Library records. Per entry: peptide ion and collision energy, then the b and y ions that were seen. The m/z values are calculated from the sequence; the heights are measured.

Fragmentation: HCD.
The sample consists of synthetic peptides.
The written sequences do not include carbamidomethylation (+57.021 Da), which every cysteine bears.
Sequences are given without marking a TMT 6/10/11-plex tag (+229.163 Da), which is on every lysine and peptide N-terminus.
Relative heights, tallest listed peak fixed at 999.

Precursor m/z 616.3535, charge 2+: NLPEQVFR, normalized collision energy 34
> 175.119 639 y1
> 322.187 100 y2
> 344.213 759 b1
> 388.208 20 y6++
> 421.256 50 y3
> 457.297 919 b2
> 549.314 480 y4
> 554.350 40 b3
> 678.357 50 y5
> 683.393 529 b4
> 775.410 999 y6
> 811.451 709 b5
> 888.494 370 y7
> 910.520 500 b6
> 1057.588 270 b7

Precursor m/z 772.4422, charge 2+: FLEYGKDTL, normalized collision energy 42
> 132.102 20 y1
> 377.239 999 b1
> 490.323 450 b2
> 598.858 70 b6++
> 619.365 759 b3
> 656.371 310 b7++
> 705.434 110 y4
> 762.456 300 y5
> 782.429 200 b4
> 839.450 110 b5
> 925.519 270 y6
> 1054.562 170 y7
> 1167.646 110 y8

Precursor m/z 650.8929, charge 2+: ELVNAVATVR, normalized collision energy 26
> 175.119 999 y1
> 274.187 110 y2
> 359.213 819 b1
> 375.235 70 y3
> 446.272 90 y4
> 472.297 519 b2
> 545.341 100 y5
> 571.365 430 b3
> 616.378 160 y6
> 685.408 260 b4
> 730.421 490 y7
> 756.445 559 b5
> 829.489 529 y8
> 855.514 539 b6
> 926.551 420 b7
> 942.573 819 y9
> 1027.599 330 b8

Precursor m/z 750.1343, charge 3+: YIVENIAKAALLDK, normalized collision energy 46
> 376.276 809 y1
> 393.234 999 b1
> 491.303 250 y2
> 506.318 709 b2
> 604.387 240 y3
> 605.386 460 b3
> 608.905 30 y7++
> 644.424 40 y8++
> 695.429 180 b8++
> 700.966 30 y9++
> 717.471 200 y4
> 730.948 140 b9++
> 734.429 470 b4
> 766.466 110 b10++
> 788.508 210 y5
> 822.508 30 y11++
> 823.008 50 b11++
> 848.472 589 b5
> 859.545 240 y6
> 872.043 20 y12++
> 928.585 30 y13++
> 937.064 30 b13++
> 961.556 220 b6
> 1032.593 190 b7
> 1287.840 40 y8
> 1389.851 20 b8

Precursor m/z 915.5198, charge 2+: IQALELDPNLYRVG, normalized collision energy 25
> 343.254 70 b1
> 471.313 30 b2
> 494.272 20 y4
> 542.350 40 b3
> 655.434 40 b4
> 784.477 50 b5
> 818.452 999 y7
> 828.470 50 b12++
> 878.004 50 b13++
> 897.561 30 b6
> 933.479 20 y8
> 1012.588 749 b7
> 1046.563 40 y9
> 1175.605 20 y10
> 1288.690 20 y11
> 1359.727 20 y12
> 1487.785 20 y13

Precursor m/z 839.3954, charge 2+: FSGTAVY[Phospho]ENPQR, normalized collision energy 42
> 175.119 999 y1
> 303.178 110 y2
> 377.239 529 b1
> 400.230 519 y3
> 464.271 240 b2
> 514.273 400 y4
> 521.292 210 b3
> 622.340 420 b4
> 643.316 110 y5
> 693.377 579 b5
> 792.445 440 b6
> 886.345 100 y6
> 1056.451 110 y8

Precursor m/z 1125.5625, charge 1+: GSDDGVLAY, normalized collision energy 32
> 287.192 60 b1
> 374.224 60 b2
> 489.251 400 b3
> 604.278 989 b4
> 661.299 529 b5
> 760.367 999 b6
> 873.452 819 b7
> 944.489 500 b8

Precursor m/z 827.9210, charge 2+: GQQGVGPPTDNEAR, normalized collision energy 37
> 175.119 280 y1
> 246.156 470 y2
> 287.192 150 b1
> 375.199 50 y3
> 415.250 260 b2
> 450.215 20 y8++
> 489.242 999 y4
> 543.309 270 b3
> 600.330 460 b4
> 604.269 90 y5
> 699.399 559 b5
> 705.316 40 y6
> 756.420 629 b6
> 802.369 70 y7
> 853.473 50 b7
> 899.422 290 y8
> 956.443 420 y9
> 1051.573 60 b9
> 1055.512 80 y10
> 1112.533 230 y11
> 1166.600 280 b10
> 1240.592 80 y12
> 1280.643 30 b11
> 1368.650 20 y13
> 1409.686 70 b12
> 1480.723 90 b13

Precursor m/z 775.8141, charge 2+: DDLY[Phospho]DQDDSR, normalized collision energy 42
> 175.119 190 y1
> 262.151 999 y2
> 345.197 180 b1
> 377.178 190 y3
> 460.224 460 b2
> 492.205 30 y4
> 573.308 200 b3
> 620.263 170 y5
> 735.290 20 y6
> 816.338 60 b4
> 931.365 90 b5
> 1059.423 10 b6
> 1091.404 30 y8
> 1174.450 20 b7
> 1206.431 20 y9
> 1289.477 20 b8
> 1376.509 10 b9

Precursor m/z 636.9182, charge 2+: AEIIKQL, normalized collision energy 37
> 301.207 410 b1
> 430.250 999 b2
> 507.342 549 b5++
> 543.334 769 b3
> 571.371 739 b6++
> 617.418 539 y3
> 656.418 689 b4
> 730.502 440 y4
> 843.586 350 y5
> 972.629 250 y6

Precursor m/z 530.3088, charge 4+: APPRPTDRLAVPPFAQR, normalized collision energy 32
> 175.119 599 y1
> 301.207 400 b1
> 326.211 799 b4++
> 358.198 999 y6++
> 374.215 400 y3
> 435.593 200 b10+++
> 468.616 599 b11+++
> 482.774 400 b7++
> 500.966 200 b12+++
> 577.843 400 y10++
> 582.340 599 b14+++
> 606.019 400 b15+++
> 606.676 200 y16+++
> 618.336 599 y5
> 648.705 400 b16+++
> 715.389 799 y6
> 734.407 799 y13++

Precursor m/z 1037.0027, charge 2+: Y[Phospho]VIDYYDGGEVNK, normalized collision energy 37
> 376.276 639 y1
> 473.200 959 b1
> 490.319 529 y2
> 572.268 539 b2
> 589.387 300 y3
> 685.352 290 b3
> 718.430 60 y4
> 775.451 90 y5
> 800.379 999 b4
> 832.473 679 y6
> 947.500 230 y7
> 963.443 190 b5
> 1110.563 160 y8
> 1126.506 70 b6
> 1241.533 230 b7
> 1273.626 200 y9
> 1388.653 100 y10
> 1484.618 50 b10
> 1501.737 50 y11
> 1600.806 30 y12

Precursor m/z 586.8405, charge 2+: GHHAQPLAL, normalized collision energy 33
> 132.102 10 y1
> 203.139 40 y2
> 316.223 30 y3
> 316.677 170 b4++
> 380.706 999 b5++
> 413.276 270 y4
> 424.251 110 b2
> 429.233 230 b6++
> 485.775 410 b7++
> 521.293 240 b8++
> 541.334 20 y5
> 561.310 120 b3
> 632.347 240 b4
> 760.405 509 b5